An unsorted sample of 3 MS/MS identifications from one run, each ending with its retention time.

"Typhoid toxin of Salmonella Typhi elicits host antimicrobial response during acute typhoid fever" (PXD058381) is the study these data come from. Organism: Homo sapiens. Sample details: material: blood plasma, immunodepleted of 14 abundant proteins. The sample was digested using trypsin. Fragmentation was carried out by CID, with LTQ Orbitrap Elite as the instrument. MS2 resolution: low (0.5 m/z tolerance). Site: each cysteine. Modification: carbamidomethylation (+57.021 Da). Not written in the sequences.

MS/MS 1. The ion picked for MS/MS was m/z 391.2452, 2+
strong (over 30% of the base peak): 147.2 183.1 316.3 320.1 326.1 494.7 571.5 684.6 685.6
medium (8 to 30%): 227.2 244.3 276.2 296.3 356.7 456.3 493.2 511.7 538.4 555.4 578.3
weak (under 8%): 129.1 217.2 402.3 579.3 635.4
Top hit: PLDLVPK (prob. 99%)
Peak assignments: y1-H2O at 129.1, y1 at 147.2, a2 at 183.1, y2-NH3 at 227.2, y2 at 244.3, b3 at 326.1, y4 at 456.3, b5 at 538.4, y5 at 571.5, b6 at 635.4, y6 at 684.6
Recorded at 64.7 min

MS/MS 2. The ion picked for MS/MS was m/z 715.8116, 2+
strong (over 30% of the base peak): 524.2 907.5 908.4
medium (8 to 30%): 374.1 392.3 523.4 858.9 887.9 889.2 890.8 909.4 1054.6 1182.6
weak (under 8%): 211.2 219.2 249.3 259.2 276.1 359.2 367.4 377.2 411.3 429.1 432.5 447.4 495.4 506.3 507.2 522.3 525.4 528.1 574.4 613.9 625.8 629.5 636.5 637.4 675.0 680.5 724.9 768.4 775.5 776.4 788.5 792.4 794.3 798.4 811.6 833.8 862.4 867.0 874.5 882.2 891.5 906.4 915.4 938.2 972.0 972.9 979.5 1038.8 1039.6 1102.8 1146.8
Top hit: EVYMPSSIFQDD (prob. 99%)
Peak assignments: b2-H2O at 211.2, y2 at 249.3, y3-H2O at 359.2, y3 at 377.2, b3 at 392.3, y4-NH3 at 507.2, b4 at 523.4, y4 at 524.2, y4 M+1 at 525.4, y5 at 637.4, y8-NH3 at 891.5, b8 at 907.5, y8 at 908.4, y8 M+1 at 909.4, y9 at 1039.6, b9 at 1054.6, b10 at 1182.6
Recorded at 101.8 min

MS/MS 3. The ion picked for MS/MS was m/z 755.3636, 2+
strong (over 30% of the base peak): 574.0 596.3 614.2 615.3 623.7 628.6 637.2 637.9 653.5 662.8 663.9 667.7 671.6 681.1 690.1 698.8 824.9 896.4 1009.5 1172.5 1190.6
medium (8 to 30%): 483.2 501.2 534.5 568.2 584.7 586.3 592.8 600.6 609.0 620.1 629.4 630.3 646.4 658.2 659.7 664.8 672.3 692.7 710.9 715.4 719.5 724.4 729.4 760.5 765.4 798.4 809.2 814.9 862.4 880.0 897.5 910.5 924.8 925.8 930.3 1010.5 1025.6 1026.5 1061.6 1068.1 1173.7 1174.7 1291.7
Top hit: EFSHLGKEDFTSL (prob. 99%)
Peak assignments: b4-H2O at 483.2, b4 at 501.2, y10 2+ at 574.0, a5 at 586.3, b5-H2O at 596.3, b5 at 614.2, b5 M+1 at 615.3, b12 2+ at 690.1, y8 at 896.4, y8 M+1 at 897.5, b8-H2O at 910.5, y9 at 1009.5, y9 M+1 at 1010.5, b9-H2O at 1025.6, b10-H2O at 1172.5, b10-H2O M+1 at 1173.7, b10 at 1190.6, b11 at 1291.7
Recorded at 59.3 min